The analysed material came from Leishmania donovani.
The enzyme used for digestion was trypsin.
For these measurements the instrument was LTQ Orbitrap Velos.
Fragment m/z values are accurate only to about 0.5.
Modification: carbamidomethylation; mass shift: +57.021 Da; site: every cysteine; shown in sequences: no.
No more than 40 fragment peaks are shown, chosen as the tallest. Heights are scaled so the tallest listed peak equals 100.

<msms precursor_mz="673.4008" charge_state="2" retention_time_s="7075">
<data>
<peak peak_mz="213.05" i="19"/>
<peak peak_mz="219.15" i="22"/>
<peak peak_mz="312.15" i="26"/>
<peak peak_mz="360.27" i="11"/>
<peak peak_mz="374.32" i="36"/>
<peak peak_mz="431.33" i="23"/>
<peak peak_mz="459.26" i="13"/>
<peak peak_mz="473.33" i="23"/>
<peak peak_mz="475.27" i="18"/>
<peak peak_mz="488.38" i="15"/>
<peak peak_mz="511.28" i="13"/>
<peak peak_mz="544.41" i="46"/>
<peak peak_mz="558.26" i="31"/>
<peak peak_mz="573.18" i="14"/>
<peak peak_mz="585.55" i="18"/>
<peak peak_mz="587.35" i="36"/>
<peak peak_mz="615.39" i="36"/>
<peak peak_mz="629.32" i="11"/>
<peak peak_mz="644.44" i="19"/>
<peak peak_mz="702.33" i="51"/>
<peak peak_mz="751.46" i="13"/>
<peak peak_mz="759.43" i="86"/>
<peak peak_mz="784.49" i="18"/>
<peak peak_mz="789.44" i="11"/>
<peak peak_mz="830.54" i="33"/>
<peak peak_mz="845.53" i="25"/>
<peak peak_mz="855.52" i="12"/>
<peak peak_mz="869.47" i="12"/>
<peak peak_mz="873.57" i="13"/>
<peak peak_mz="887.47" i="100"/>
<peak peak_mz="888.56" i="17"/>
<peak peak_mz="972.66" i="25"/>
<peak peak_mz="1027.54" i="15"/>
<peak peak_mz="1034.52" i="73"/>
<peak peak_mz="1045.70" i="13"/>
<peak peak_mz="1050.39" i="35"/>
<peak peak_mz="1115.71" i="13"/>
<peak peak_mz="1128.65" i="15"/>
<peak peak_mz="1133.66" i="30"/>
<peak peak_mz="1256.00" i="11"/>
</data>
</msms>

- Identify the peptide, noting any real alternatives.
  {"IVVFGAGSAAVGVAK": 0.99}

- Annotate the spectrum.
  213.05  b2
312.15  b3
374.32  y4
431.33  a4
459.26  b4
473.33  y5
488.38  a5
544.41  y6
587.35  b6
615.39  y7
644.44  b7
702.33  y8
759.43  y9
784.49  b9-18
830.54  y10
845.53  a10
855.52  b10-18
869.47  y11-18
873.57  b10
887.47  y11
888.56  y11 M+1
972.66  b11
1034.52  y12
1115.71  y13-18
1128.65  b13
1133.66  y13

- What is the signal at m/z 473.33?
  m/z 473.33 is assigned as y5, that is, the last 5 residues (VGVAK), charge 1+.

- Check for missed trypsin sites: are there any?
  None were missed.

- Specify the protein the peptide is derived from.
  Malic enzyme (CGC21_16020, A0A504XX41), residues 1302 to 1316 (shared; other genes: 3).